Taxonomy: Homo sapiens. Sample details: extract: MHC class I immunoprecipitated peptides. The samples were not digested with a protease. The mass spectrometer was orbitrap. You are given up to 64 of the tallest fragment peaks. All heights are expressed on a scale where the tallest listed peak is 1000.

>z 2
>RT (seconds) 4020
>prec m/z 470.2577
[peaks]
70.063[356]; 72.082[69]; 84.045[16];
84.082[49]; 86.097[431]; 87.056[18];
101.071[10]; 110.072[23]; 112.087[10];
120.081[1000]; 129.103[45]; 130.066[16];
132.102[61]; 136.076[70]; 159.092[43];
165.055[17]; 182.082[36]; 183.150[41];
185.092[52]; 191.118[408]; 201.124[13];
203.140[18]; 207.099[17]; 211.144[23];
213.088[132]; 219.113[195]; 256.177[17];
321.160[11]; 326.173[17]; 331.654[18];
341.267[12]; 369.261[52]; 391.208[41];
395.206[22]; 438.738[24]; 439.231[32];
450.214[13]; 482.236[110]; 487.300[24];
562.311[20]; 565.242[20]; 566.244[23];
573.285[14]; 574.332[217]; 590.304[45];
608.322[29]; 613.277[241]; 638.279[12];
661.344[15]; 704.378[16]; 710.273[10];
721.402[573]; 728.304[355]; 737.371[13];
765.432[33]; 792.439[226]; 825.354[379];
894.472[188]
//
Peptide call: FAFSRQAL - 0.99
Chemical formula: C44H66N12O11
Error: +3.7 ppm
Explained intensity: 54%
Cleavages seen: 6 of 7
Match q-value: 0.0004
Neutral mass: 938.501 Da
Peak identities: y1 +L = 132.10, y2 +A = 203.14, y4 +RQ = 487.30, y5 +S = 574.33, y6 +F = 721.40, y7 +A = 792.44, b2 +FA = 219.11, b6 = 737.37, y6-NH3 = 704.38, a2 = 191.12, internal FSR = 391.21, immonium Q-NH3 = 84.05, immonium L/I = 86.10, immonium Q = 101.07, immonium R-NH3 = 112.09, immonium F = 120.08